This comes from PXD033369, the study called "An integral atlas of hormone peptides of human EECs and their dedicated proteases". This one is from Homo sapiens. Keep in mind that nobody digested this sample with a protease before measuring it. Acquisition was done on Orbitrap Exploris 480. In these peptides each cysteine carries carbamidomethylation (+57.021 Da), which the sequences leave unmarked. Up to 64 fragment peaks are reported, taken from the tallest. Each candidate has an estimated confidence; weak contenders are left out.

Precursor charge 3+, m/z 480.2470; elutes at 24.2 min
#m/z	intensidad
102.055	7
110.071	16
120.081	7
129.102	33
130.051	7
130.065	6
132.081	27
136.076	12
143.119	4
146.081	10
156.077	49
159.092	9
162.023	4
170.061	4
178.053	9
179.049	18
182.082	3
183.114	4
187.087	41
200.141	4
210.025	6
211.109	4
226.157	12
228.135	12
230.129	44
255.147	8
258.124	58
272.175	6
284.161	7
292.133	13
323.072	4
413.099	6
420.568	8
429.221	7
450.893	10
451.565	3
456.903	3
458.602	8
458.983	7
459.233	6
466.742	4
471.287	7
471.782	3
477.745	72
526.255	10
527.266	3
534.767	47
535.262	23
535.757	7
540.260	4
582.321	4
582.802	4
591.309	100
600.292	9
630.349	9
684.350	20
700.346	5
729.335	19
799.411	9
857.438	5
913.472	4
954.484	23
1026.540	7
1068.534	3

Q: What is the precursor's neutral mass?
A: 1437.719 Da, where the mass equals 3 times (m/z − 1.00728).

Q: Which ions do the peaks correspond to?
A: {"immonium E": 102.055, "immonium H": 110.071, "y1": 156.077, "immonium W": 159.092, "internal-IN-CO": 200.141, "internal-PK": 226.157, "internal-IN": 228.135, "a2": 230.129, "y2": 255.147, "b2": 258.124, "y5-NH3^2+": 292.133, "y7^2+": 429.221, "y8^2+": 477.745, "y9-NH3^2+": 526.255, "y9^2+": 534.767, "y10-NH3^2+": 582.802, "y10^2+": 591.309, "y5": 600.292, "y11^2+": 684.350, "internal-PKEGCK": 700.346, "y6": 729.335, "y7": 857.438, "y8": 954.484, "y9": 1068.534}

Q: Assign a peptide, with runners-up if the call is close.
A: AWINPKEGCKVH (99%)

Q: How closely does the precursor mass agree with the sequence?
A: Theoretical m/z = 480.2468, thus error = +0.3 ppm.

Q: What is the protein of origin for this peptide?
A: Retinoic acid receptor responder protein 1 (RARRES1, P49788), residues 91 to 102.

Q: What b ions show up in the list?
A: b2.